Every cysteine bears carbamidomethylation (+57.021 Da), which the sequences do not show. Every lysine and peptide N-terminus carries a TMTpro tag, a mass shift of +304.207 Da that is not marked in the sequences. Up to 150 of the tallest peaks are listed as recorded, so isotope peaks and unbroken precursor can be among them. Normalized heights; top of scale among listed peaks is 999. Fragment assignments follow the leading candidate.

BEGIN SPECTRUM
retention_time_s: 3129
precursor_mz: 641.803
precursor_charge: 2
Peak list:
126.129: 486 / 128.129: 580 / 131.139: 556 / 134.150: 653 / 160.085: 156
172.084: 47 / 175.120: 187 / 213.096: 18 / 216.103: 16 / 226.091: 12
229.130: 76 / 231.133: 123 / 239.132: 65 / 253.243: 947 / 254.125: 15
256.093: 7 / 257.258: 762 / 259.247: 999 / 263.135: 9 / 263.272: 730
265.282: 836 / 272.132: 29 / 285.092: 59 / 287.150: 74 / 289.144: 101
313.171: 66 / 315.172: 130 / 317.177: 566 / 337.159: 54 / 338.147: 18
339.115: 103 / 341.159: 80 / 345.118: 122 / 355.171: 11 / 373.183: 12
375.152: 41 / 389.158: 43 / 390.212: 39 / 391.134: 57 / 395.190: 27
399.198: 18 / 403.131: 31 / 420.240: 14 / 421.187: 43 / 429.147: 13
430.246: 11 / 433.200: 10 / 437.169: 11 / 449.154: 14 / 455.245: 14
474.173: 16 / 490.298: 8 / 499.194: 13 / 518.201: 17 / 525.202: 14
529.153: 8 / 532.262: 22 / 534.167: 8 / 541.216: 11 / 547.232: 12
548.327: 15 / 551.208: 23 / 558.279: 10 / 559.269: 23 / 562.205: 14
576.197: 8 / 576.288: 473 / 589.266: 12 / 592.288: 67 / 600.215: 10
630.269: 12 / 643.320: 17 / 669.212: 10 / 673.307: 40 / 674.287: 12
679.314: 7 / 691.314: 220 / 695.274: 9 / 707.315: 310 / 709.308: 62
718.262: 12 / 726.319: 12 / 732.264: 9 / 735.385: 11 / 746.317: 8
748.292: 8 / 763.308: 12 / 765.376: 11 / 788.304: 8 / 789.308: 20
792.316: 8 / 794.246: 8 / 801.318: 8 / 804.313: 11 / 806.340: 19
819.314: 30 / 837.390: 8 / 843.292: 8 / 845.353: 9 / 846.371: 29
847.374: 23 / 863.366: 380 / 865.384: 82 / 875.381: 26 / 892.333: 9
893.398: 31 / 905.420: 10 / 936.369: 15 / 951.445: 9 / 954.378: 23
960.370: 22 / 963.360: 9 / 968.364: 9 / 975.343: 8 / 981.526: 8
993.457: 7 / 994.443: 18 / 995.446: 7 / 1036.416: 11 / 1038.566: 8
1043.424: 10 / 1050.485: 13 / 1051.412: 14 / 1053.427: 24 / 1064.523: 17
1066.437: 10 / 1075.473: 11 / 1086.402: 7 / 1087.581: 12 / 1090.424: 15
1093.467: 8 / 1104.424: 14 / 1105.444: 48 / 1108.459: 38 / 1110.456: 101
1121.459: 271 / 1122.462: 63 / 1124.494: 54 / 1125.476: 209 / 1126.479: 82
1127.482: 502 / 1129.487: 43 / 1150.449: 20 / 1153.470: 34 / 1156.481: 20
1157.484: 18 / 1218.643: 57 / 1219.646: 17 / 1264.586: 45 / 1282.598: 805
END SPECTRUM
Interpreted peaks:
  175.12 y1
  390.21 y3
  576.29 y4
  691.31 y5
  806.34 y6
  863.37 y7
  420.24 b1
  592.29 b3
  707.32 b4
  893.40 b5
  994.44 b6
  272.13 y2-17
  373.18 y3-17
  558.28 y4-18
  559.27 y4-17
  673.31 y5-18
  674.29 y5-17
  337.16 y5-18^2
  789.31 y6-17
  845.35 y7-18
  875.38 b5-18
  1282.60 p
  126.13 tag reporter
  128.13 tag reporter
  131.14 tag reporter
  134.15 tag reporter
  995.45 b6 M+1
Possible sequences:
#1 DGDDWTNR, probability 0.99
PTMs: only the fixed ones | Matched intensity: 36% | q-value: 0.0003 | Specificity: one end was not made by the enzyme | Order not shown by the fragments: none

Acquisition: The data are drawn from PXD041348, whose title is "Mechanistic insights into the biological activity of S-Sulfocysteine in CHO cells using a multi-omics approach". The specimen is from Cricetulus griseus. Sample details: run type: fraction series; strain: CHO-K1 GS; material: cells; extract: tryptic peptides, high pH reversed-phase fraction; fraction: fraction 1. Cleavage enzyme: trypsin. Instrument for these spectra: timsTOF Pro.